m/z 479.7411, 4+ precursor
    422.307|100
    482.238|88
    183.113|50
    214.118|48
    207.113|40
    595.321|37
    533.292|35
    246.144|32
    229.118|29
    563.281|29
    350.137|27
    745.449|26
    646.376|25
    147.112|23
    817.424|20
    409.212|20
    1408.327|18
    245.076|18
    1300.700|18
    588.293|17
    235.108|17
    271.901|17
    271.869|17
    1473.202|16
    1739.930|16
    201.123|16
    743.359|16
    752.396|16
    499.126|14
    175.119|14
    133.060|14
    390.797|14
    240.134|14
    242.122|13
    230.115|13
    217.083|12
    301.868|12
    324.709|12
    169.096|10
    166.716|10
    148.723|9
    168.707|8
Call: EVDRLEDELFHEKEK, probability 0.55 or other, probability 0.45
Explained peaks: 482.24 (b4-H2O); 595.32 (b5-H2O); 533.29 (y4); 229.12 (b2); 563.28 (y13+++); 147.11 (y1); 817.42 (y6); 409.21 (y6++); 201.12 (a2)

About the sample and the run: This one is from Diaphorina citri. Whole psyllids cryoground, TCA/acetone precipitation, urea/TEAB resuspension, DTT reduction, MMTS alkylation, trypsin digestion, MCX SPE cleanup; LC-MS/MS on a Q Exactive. Digestion of the proteins employed trypsin. Data were collected on Q Exactive.